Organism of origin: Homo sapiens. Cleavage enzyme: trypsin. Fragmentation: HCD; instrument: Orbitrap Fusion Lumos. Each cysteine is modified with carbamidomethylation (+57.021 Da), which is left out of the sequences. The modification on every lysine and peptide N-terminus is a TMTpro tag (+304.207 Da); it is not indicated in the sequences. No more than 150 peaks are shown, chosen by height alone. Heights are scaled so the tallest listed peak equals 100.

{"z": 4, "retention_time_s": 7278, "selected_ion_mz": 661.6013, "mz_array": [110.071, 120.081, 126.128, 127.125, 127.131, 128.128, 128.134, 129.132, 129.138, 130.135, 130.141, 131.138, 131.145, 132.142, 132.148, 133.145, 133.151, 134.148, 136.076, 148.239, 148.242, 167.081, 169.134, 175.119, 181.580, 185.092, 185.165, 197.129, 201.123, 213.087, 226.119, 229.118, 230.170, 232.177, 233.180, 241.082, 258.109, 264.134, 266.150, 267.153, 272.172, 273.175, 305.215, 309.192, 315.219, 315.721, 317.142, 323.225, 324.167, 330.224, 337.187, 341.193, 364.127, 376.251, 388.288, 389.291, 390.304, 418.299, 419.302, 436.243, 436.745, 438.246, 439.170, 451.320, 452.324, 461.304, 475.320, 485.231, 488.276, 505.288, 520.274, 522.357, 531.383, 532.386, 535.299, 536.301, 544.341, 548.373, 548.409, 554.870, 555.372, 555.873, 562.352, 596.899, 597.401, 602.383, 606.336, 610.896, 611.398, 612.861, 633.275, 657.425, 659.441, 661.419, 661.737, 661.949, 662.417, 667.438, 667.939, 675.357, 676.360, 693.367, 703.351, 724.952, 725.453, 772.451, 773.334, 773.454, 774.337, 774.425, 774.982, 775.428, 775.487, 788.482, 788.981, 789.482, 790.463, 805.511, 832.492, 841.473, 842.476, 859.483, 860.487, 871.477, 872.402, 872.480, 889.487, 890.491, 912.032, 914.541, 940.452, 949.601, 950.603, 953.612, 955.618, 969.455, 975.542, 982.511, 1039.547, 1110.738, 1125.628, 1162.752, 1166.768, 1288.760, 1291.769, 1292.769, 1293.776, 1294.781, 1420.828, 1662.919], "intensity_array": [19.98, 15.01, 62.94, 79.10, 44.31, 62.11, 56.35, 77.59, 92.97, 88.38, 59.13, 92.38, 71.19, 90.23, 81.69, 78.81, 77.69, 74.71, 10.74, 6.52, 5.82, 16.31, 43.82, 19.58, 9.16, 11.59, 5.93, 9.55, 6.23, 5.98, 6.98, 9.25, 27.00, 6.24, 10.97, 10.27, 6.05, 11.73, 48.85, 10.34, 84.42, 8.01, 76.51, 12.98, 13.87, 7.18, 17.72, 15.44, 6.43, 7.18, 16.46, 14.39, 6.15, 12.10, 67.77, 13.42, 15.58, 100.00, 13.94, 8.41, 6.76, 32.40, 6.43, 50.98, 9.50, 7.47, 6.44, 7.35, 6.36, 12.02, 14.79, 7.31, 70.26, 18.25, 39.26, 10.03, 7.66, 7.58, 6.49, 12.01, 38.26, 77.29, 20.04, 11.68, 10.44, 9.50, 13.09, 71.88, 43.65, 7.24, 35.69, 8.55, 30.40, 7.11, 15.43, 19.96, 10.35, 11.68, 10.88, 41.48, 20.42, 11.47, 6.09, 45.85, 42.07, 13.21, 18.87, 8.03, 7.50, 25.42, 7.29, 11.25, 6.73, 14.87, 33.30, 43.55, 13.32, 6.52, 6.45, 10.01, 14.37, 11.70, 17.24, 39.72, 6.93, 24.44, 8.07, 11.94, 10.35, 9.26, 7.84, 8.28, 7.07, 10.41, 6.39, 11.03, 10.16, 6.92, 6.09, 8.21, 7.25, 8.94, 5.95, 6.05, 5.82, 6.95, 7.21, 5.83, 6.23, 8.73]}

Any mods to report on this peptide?
Yes, namely phosphorylation on S11 and phosphorylation on S15.

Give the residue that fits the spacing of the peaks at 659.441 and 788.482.
The step is 129.041; glutamate (E) has residue mass 129.043 and matches it.

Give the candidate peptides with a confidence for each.
ILQEKLDQPVS(ph)APPS(ph)PR
P(correct): 99%

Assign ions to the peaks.
126.128 is reporter ion, 127.125 is reporter ion, 127.131 is reporter ion, 128.128 is reporter ion, 128.134 is reporter ion, 129.132 is reporter ion, 129.138 is reporter ion, 130.135 is reporter ion, 130.141 is reporter ion, 131.138 is reporter ion, 131.145 is reporter ion, 132.142 is reporter ion, 132.148 is reporter ion, 133.145 is reporter ion, 133.151 is reporter ion, 134.148 is reporter ion, 175.119 is y1, 266.150 is int. APP, 267.153 is int. APP+i, 272.172 is y2, 273.175 is y2+i, 305.215 is intact tag, 317.142 is y5^2, 341.193 is y3-98, 364.127 is int. PVS(ph), 390.304 is a1, 418.299 is b1, 419.302 is b1+i, 438.246 is y4-98, 439.170 is y3, 485.231 is y9-98^2, 531.383 is b2, 532.386 is b2+i, 535.299 is y5-98, 536.301 is y5-98+i, 602.383 is b5-17^2, 606.336 is y6-98, 610.896 is b5^2, 611.398 is b5^2+i, 633.275 is y5, 659.441 is b3, 661.419 is int. KLD, 667.438 is b6^2, 667.939 is b6^2+i, 724.952 is b7^2, 725.453 is b7^2+i, 773.334 is y7-98, 774.337 is y7-98+i, 788.482 is b4, 788.981 is b8^2, 789.482 is int. KLDQ, 790.463 is int. EKLD, 872.402 is y8-98, 969.455 is y9-98

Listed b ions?
b1, b2, b3, b4, b5, b6, b7 and b8.

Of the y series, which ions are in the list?
y1, y2, y3 and y5.

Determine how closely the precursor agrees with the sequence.
The expected m/z is 661.6006, making the error +1.1 ppm.